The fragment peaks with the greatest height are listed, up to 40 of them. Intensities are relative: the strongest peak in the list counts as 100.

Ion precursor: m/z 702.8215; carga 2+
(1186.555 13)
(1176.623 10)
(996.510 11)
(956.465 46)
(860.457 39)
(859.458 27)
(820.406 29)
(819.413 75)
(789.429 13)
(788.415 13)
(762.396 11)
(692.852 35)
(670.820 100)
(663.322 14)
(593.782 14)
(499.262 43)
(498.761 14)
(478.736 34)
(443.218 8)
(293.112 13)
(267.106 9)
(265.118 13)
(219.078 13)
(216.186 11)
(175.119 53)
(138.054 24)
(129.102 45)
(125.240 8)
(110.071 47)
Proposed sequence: AM[Oxidation]TEHGVC[Carbamidomethyl]TNLR, probability 99%
Mods: oxidation on M2 and carbamidomethylation on C8
Elemental formula: C55H93N19O20S2
Precursor error: -0.1 ppm
From protein: Acetyl-CoA hydrolase (100116975, A0A7M7G6J4)
Protein positions: 71-82
Organism: Nasonia vitripennis
Neutral mass: 1403.628 Da
What each peak is:
* 110.071 = H immonium
* 175.119 = y1
* 219.078 = b2
* 267.106 = int EH
* 478.736 = y8(2+)
* 593.782 = y10(2+)
* 663.322 = y5
* 670.820 = p-CH4SO(2+)
* 762.396 = y6
* 819.413 = y7
* 956.465 = y8
* 1186.555 = y10

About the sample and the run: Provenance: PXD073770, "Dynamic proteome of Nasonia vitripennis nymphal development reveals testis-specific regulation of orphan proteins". Sample: Nasonia vitripennis. Proteins were cut into peptides with trypsin. Instrument for these spectra: Q Exactive HF.